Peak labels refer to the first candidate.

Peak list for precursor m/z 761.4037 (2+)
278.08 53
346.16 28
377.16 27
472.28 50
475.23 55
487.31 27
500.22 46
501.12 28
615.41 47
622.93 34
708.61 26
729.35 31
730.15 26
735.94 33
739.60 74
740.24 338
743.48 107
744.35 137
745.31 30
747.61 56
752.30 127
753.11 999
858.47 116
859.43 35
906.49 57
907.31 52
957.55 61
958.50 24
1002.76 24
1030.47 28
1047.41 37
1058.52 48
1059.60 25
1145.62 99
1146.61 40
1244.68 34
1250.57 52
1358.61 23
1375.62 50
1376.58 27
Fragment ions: 487.31 = y4, 615.41 = y5, 744.35 = y6, 858.47 = y7, 957.55 = y8, 1058.52 = y9, 1145.62 = y10, 1244.68 = y11, 622.93 = y11^2, 278.08 = b2, 377.16 = b3, 1375.62 = b12, 752.30 = p-18^2, 745.31 = y6 isotope, 859.43 = y7 isotope, 958.50 = y8 isotope, 1059.60 = y9 isotope, 1376.58 = b12 isotope
Ranked matches: {"YNVSTVNEQQVIK": "99%"}
Molecular formula: C66H108N18O23 | Theoretical neutral mass: 1520.7835 Da | Precursor mass error: +6.2 ppm | Share of listed intensity explained: 31% | Observed mass: 1520.793 Da | Residues whose order the peaks leave open: Y1-N2, Q10-I12

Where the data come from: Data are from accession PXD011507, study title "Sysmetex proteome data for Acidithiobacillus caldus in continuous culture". Organism of origin: Acidithiobacillus caldus. Acetone-precipitated proteins dissolved in urea/thiourea, reduced with DTT, alkylated with iodoacetamide, digested with LysC then trypsin, desalted on STAGE tips; nano-LC with a 180 min gradient, Orbitrap MS/MS, positive mode, data-dependent acquisition. Experimental condition: strain: DSM 8584; genome: GCF_000175575.2; setting: axenic continuous culture, 38 °C; medium: Mackintosh basal salt medium with 5 mM potassium tetrathionate, pH 2.0. Protease: trypsin. The instrument in this experiment was LTQ Orbitrap Elite; ions were fragmented by CID. Fragment masses are of low resolution, good to about 0.5 m/z.